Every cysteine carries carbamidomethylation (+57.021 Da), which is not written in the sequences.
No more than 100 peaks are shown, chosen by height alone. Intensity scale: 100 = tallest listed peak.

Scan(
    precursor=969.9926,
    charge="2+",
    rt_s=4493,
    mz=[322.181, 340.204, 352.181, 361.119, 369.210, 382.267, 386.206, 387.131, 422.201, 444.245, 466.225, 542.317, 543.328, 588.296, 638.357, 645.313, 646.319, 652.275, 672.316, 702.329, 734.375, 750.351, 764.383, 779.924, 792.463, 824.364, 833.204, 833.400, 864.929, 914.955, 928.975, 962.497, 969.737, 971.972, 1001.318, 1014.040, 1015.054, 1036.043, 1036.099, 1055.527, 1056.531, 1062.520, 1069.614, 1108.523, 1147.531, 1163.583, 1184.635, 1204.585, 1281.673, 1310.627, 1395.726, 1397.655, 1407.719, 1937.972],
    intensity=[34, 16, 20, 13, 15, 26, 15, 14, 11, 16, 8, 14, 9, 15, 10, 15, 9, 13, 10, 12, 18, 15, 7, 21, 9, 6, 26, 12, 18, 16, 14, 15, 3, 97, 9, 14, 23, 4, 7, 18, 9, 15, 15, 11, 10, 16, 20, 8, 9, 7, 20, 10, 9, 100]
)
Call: LVTDLSFGYQINEHFR
Confidence in the match: 0.90
Intensity explained: 5%
Cleavages seen: 3 of 15
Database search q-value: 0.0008
Taxon: Flavobacterium johnsoniae
Order not fixed by the main ion series: L1-L5, F7-I11, N12-R16
Peak labels: 542.317 = b5, 702.329 = y5, 1310.627 = y10, 1397.655 = y11

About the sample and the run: Derived from Flavobacterium johnsoniae. Conditions of this sample: medium: CYE medium. Protease for the digest: trypsin. Mass spectrometer used: timsTOF Pro.